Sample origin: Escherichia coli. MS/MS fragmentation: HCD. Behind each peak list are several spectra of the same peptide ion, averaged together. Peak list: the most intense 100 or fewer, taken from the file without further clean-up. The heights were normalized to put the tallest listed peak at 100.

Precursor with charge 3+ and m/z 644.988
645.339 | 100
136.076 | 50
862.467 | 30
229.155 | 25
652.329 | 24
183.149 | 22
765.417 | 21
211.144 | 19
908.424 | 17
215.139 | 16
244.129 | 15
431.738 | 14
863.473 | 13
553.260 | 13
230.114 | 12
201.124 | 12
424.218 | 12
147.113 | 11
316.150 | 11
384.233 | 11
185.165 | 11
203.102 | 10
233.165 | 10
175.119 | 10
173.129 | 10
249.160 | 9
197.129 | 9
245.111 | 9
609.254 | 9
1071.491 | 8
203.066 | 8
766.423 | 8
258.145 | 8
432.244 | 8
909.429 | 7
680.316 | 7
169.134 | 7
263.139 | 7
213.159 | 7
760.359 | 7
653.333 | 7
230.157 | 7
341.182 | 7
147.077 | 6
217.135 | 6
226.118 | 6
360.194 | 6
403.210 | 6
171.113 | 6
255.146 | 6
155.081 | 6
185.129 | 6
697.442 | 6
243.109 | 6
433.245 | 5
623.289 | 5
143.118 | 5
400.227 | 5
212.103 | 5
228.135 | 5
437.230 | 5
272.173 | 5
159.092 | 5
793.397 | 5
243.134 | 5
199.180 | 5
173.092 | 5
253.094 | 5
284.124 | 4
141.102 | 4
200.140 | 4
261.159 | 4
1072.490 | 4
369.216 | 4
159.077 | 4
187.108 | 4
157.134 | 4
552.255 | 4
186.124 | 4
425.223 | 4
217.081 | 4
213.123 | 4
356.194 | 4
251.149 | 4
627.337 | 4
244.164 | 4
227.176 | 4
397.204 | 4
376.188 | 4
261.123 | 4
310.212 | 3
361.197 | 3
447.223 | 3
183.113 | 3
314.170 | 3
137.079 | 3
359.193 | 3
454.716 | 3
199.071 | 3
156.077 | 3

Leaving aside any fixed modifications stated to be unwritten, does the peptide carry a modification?
Modifications to report: none.

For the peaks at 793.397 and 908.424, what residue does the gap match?
The gap is 115.027, which matches aspartate (D), residue mass 115.027.

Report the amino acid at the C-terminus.
Lysine, symbol K.

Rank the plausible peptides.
{"WLHDAGIDYPLVEGGYK": "99%"}

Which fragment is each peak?
y1: 147.113
y4: 424.218
y5: 553.260
y6: 652.329
y7: 765.417
y8: 862.467
y8^2: 431.738
b3: 437.230
b4: 552.255
b5: 623.289
b6: 680.316
b7: 793.397
b7^2: 397.204
b8: 908.424
b8^2: 454.716
b9: 1071.491
y2-17^2: 147.077
a2: 272.173
int PLV: 310.212
immonium Y: 136.076
immonium W: 159.092
immonium Y+i: 137.079
y4+i: 425.223
y8^2+i: 432.244
y6+i: 653.333
y7+i: 766.423
y8+i: 863.473
b8+i: 909.429
b9+i: 1072.490